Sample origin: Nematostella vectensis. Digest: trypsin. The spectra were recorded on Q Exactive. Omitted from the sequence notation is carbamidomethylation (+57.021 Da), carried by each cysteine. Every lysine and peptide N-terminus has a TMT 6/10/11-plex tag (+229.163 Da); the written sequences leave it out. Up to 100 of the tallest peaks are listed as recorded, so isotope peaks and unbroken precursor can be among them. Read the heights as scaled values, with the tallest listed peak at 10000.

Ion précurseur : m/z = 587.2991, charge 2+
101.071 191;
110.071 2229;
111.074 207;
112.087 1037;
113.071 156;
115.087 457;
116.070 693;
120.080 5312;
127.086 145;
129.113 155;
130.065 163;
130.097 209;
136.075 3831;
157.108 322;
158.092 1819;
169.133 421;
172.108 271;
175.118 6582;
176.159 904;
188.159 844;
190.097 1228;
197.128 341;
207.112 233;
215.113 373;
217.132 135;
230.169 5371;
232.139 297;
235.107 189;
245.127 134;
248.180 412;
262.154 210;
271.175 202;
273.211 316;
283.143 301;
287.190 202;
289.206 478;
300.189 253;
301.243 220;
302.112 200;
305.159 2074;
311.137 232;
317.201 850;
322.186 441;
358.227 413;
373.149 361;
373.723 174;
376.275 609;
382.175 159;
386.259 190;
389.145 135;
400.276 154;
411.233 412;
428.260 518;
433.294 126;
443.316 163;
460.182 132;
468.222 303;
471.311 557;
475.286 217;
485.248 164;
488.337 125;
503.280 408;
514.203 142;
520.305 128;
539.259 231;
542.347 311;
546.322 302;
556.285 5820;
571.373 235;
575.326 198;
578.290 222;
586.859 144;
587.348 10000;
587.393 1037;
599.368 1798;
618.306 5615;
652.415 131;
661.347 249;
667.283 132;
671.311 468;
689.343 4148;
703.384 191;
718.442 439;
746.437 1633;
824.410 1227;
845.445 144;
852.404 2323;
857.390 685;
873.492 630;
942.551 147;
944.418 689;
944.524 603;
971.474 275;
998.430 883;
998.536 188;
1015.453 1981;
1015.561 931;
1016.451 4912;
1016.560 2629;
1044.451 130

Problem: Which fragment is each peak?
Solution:
175.118,y(1)
322.186,y(2)
485.248,y(3)
556.285,y(4)
671.311,y(5)
857.390,y(6)
317.201,b(1)
503.280,b(2)
618.306,b(3)
689.343,b(4)
852.404,b(5)
157.108,y(1)-H2O
158.092,y(1)-NH3
305.159,y(2)-NH3
468.222,y(3)-NH3
539.259,y(4)-NH3
289.206,a(1)
475.286,a(2)
661.347,a(4)
824.410,a(5)
578.290,precursor-H2O 2+
207.112,AY-CO internal
235.107,AY internal
283.143,YF-CO internal
302.112,WD internal
311.137,YF internal
373.149,WDA internal
382.175,AYF internal
112.087,R-NH3 immonium
120.080,F immonium
129.113,R immonium
136.075,Y immonium
230.169,intact tag

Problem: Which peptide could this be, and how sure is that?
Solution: {"SWDAYFR": "99%"}